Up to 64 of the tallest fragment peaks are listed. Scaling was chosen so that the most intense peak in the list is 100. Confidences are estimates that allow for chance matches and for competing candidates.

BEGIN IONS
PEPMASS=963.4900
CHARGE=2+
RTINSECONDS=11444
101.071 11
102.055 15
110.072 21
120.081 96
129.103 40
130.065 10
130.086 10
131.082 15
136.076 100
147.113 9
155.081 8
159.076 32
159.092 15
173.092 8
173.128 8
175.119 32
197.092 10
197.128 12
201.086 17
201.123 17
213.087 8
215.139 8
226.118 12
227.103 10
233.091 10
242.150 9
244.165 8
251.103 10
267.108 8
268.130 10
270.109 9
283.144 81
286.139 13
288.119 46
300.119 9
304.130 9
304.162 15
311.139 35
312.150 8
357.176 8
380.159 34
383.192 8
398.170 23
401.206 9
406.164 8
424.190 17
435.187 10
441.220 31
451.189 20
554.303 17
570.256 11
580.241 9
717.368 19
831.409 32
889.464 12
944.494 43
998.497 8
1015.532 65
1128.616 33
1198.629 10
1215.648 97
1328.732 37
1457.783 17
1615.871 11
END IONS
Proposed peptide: FYSAEISLALNYLHER, confident
Calculated monoisotopic mass: 1924.9683 Da; Matched intensity: 77%; Backbone bonds with an ion: 14 of 15; Protein match: Protein kinase C iota type (PRKCI, P41743); Location: 357-372; Taxon: Homo sapiens; Neutral mass: 1924.965 Da; Order taken from the database: F1-Y2
Ion assignments:
102.055,imm(E)
110.072,imm(H)
120.081,imm(F)
131.082,int SA-CO
136.076,imm(Y)
159.076,int SA
173.092,int AE-CO
173.128,int IS-CO
175.119,y1
201.086,int AE
201.123,int IS
233.091,int YS-H2O
251.103,int YS
267.108,int HE
270.109,int SAE-H2O
283.144,a2
288.119,int SAE
304.162,y2
311.139,b2
380.159,b3-H2O
398.170,b3
401.206,int SAEI
424.190,y3-NH3
441.220,y3
554.303,y4
580.241,b5-H2O
717.368,y5
831.409,y6
944.494,y7
998.497,y8-NH3
1015.532,y8
1128.616,y9
1198.629,y10-NH3
1215.648,y10
1328.732,y11
1457.783,y12

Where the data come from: The biological material was derived from Homo sapiens. Recorded for this sample: strain: ZR-75-1; material: cultured breast cancer cells; health: breast carcinoma cell line; method: label-free LC-MS/MS, Q Exactive. The proteins underwent trypsin digestion. Fragmentation = HCD.